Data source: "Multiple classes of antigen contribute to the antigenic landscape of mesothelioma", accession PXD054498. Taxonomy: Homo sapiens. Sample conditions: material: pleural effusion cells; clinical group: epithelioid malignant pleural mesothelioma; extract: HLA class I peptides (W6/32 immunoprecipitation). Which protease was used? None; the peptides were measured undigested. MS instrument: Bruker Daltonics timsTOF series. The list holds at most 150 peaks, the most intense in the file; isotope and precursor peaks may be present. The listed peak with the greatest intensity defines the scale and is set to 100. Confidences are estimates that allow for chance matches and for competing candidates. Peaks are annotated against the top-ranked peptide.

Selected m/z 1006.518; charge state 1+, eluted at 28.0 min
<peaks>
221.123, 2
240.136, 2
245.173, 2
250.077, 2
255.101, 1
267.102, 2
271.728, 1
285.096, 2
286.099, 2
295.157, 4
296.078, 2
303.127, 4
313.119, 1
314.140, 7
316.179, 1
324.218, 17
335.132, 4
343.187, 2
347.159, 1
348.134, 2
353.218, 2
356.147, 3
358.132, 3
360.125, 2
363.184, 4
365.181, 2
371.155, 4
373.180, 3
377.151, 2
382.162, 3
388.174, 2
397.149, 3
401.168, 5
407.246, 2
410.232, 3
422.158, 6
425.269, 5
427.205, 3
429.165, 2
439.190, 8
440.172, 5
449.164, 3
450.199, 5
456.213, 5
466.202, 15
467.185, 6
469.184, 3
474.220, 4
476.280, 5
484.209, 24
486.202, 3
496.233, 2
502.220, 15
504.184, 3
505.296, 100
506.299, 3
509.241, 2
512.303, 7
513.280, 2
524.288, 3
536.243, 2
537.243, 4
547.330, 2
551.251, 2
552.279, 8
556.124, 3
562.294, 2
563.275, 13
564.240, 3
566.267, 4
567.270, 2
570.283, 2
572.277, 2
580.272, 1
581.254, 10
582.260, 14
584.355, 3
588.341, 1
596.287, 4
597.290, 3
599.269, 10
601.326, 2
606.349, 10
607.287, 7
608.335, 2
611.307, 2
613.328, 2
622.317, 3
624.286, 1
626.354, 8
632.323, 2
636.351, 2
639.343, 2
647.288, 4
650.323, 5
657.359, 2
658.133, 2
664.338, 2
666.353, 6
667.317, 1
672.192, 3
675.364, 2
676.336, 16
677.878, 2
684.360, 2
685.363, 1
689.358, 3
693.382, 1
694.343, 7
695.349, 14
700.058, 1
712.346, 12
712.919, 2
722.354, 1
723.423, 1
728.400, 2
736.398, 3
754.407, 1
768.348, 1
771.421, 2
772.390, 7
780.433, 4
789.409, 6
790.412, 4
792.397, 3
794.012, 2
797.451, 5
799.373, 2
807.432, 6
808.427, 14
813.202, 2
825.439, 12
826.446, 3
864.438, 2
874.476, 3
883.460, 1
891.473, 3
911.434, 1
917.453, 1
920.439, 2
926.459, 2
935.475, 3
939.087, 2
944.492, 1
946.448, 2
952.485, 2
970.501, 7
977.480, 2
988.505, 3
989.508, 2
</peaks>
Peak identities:
  295.157 y2
  303.127 int NST
  314.140 b3
  373.180 a4
  401.168 b4
  425.269 int TPIL
  474.220 a5
  484.209 b5-H2O
  502.220 b5
  505.296 y4
  506.299 y4 iso1
  581.254 b6-H2O
  582.260 b6-NH3
  588.341 y5-H2O
  599.269 b6
  606.349 y5
  675.364 y6-H2O
  684.360 a7
  685.363 a7 iso1
  693.382 y6
  694.343 b7-H2O
  695.349 b7-NH3
  712.346 b7
  789.409 y7-H2O
  790.412 y7-H2O iso1
  797.451 a8
  807.432 y7
  808.427 b8-NH3
  825.439 b8
  826.446 b8 iso1
  917.453 y8-H2O
  935.475 y8
  988.505 parent-H2O
  989.508 parent-H2O iso1
Top candidate: AQNSTPILY - 0.99
Molecular formula: C45H71N11O15 | Bonds covered: 8 of 8 | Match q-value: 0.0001 | Residues the ladder does not order: none